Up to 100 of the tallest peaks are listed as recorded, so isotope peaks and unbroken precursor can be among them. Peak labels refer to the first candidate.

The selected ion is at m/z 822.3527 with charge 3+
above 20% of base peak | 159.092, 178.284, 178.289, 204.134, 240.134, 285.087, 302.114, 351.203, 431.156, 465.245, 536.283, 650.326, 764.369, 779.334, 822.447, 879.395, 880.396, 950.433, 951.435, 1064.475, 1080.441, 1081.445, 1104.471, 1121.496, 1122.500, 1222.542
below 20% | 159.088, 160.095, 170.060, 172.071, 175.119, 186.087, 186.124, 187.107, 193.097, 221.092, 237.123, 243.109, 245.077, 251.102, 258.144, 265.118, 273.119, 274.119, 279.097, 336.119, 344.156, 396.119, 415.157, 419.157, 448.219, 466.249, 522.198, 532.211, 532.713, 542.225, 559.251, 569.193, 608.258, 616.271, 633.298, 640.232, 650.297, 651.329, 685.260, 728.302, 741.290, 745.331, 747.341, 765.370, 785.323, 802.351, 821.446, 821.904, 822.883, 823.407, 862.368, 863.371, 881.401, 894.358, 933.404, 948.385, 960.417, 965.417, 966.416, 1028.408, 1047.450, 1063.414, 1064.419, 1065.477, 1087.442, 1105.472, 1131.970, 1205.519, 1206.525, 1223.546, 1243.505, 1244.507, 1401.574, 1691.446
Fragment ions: 204.134 y_2, 351.203 y_3, 465.245 y_4, 536.283 y_5, 650.326 y_6, 764.369 y_7, 879.395 y_8, 950.433 y_9, 1064.475 y_10, 1121.496 y_11, 1222.542 y_12, 302.114 b_2, 431.156 b_3, 559.251 b_4, 745.331 b_5, 802.351 b_6, 965.417 b_7, 1080.441 b_8, 1243.505 b_9, 1401.574 b_11, 186.124 y_2-18, 187.107 y_2-17, 448.219 y_4-17, 633.298 y_6-17, 747.341 y_7-17, 862.368 y_8-17, 933.404 y_9-17, 1047.450 y_10-17, 1104.471 y_11-17, 1205.519 y_12-17, 542.225 b_4-17, 728.302 b_5-17, 785.323 b_6-17, 948.385 b_7-17, 1063.414 b_8-17, 532.211 b_8-17(2+), 274.119 a_2, 172.071 internal GN, 186.087 internal NA, 193.097 internal GY-28, 221.092 internal GY, 237.123 internal YT-28, 240.134 internal EK-18, 243.109 internal GNA, 245.077 internal DE, 251.102 internal YD-28, 258.144 internal EK, 265.118 internal YT, 273.119 internal TGN, 279.097 internal YD, 336.119 internal GYD, 344.156 internal TGNA, 415.157 internal NADN, 522.198 internal WGYD, 159.092 imm(W), 160.095 imm(W) isotope, 466.249 y_4 isotope, 532.713 b_8-17(2+) isotope, 651.329 y_6 isotope, 765.370 y_7 isotope, 863.371 y_8-17 isotope, 880.396 y_8 isotope, 881.401 y_8 2nd isotope, 951.435 y_9 isotope, 966.416 b_7 isotope, 1064.419 b_8-17 isotope, 1065.477 y_10 isotope, 1081.445 b_8 isotope, 1105.472 y_11-17 isotope, 1122.500 y_11 isotope, 1206.525 y_12-17 isotope, 1223.546 y_12 isotope, 1244.507 b_9 isotope
Top hit: WDEKWGYDYTGNADNNANFGK, probability 99%
PTMs: none; Calculated monoisotopic mass: 2464.0356 Da; Share of listed intensity explained: 79%; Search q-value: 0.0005; Protein match: Maltoporin (lamB, P02943); Protein positions: 397-417; Taxon: Escherichia coli; Precursor neutral mass: 2464.036 Da; Stretches of unproven order: W1-D2, G20-K21

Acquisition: Biological source: Escherichia coli. Experimental condition: run type: fraction series; strain: K12; material: affinity pull-down eluate from cell lysate; genotype: SPA-tagged rpoB; treatment: anti-FLAG pull-down, bait RpoB; extract: sulfo-SDA crosslinked tryptic peptides, peptide size exclusion fraction; fraction: SEC fraction 11. The digestion used trypsin. The measurements were made on Orbitrap Fusion Lumos.